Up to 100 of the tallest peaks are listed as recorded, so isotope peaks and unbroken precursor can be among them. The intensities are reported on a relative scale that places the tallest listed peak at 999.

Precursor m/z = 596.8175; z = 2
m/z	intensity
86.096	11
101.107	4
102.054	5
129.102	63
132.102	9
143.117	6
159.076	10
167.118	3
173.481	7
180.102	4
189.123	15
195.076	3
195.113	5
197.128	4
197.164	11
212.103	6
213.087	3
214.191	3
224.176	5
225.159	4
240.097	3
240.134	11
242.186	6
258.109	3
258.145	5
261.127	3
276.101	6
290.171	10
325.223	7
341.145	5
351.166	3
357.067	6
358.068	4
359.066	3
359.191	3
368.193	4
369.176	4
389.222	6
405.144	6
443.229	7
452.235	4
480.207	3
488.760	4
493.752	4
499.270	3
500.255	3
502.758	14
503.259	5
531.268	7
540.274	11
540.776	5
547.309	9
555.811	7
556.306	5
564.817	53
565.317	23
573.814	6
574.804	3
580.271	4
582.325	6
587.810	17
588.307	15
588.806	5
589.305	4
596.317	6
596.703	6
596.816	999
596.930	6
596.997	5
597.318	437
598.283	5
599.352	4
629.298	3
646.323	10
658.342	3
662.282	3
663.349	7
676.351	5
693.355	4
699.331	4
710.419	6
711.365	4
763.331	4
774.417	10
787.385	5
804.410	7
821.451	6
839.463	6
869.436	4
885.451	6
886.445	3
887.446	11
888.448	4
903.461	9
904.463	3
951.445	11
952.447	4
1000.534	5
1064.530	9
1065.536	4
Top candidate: KLM(ox)QEKETGL
Probability correct: 0.99
Could also be: nothing close
PTMs: oxidation on M3 | Monoisotopic mass: 1191.6169 Da | Bonds covered: 9 of 9 | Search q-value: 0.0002 | Taxon: Homo sapiens | Order not shown by the fragments: none
Annotated peaks:
132.10  y1
189.12  y2
290.17  y3
547.31  y5
676.35  y6
804.41  y7
951.45  y8
1064.53  y9
242.19  b2
389.22  b3
646.32  b5
774.42  b6
903.46  b7
452.24  b7²⁺
502.76  b8²⁺
531.27  b9²⁺
658.34  y6-H2O
787.39  y7-NH3
887.45  y8-CH4SO
1000.53  y9-CH4SO
224.18  b2-H2O
225.16  b2-NH3
325.22  b3-CH4SO
499.27  b4-H2O
500.26  b4-NH3
582.33  b5-CH4SO
629.30  b5-NH3
710.42  b6-CH4SO
839.46  b7-CH4SO
885.45  b7-H2O
443.23  b7-H2O²⁺
493.75  b8-H2O²⁺
101.11  a1
214.19  a2
564.82  precursor-CH4SO²⁺
587.81  precursor-H2O²⁺
596.82  precursor²⁺
359.19  KET internal
405.14  M(ox)QE internal
86.10  imm L/I
102.05  imm E
503.26  b8²⁺+i
565.32  precursor-CH4SO²⁺+i
588.31  precursor-H2O²⁺+i
588.81  precursor-H2O²⁺+2i
589.31  precursor-H2O²⁺+3i
597.32  precursor²⁺+i
888.45  y8-CH4SO+i
904.46  b7+i
952.45  y8+i
1065.54  y9+i

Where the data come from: Material from Homo sapiens was analysed. The peptides went into the measurement without being digested by a protease. Instrument used: Orbitrap Fusion. Fragmentation used: HCD.